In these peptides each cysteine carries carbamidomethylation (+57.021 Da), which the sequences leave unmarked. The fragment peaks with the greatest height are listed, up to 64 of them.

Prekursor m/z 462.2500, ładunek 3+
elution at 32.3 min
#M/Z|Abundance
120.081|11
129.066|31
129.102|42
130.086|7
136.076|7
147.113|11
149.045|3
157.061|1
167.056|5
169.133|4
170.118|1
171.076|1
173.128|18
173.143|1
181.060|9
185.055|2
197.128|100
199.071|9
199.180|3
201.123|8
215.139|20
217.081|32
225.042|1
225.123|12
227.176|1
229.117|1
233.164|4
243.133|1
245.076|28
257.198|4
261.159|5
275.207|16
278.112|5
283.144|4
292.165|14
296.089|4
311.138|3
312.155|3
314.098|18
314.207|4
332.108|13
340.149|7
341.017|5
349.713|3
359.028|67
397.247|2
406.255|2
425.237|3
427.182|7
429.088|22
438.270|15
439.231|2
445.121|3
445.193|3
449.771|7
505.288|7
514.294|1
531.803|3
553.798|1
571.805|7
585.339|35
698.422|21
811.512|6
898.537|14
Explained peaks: imm F (120.081), y1-H2O (129.102), y1-NH3 (130.086), imm Y (136.076), y1 (147.113), a2 (215.139), b2-H2O (225.123), b2 (243.133), y2-H2O (257.198), y2 (275.207), int(DES-H2O) (314.098), int(SLI) (314.207), int(DES) (332.108), b3-H2O (340.149), y5++ (349.713), y6++ (406.255), y3 (438.270), int(FYK) (439.231), int(IDES) (445.193), y7++ (449.771), y8-H2O++ (505.288), y8++ (514.294), y9++ (571.805), y4 (585.339), y5 (698.422), y6 (811.512), y7 (898.537)
Candidate: EIDESLIFYKK (0.99)
Mods: none
Elemental formula: C65H101N13O20
Theoretical neutral mass: 1383.7286 Da
Precursor mass error: -0.3 ppm
Share of listed intensity explained: 42%
Backbone bonds with an ion: 9 of 10
Protein: Mesothelin (MSLN, Q13421)
Position in protein: 310-320
Species: Homo sapiens

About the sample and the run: Source organism: Homo sapiens. Sample conditions: material: urine; clinical group: healthy; extract: protein fraction (ultrafiltration retentate, digested); fraction: fraction 6; method: LC-MS/MS, Q Exactive. Fragmentation | HCD.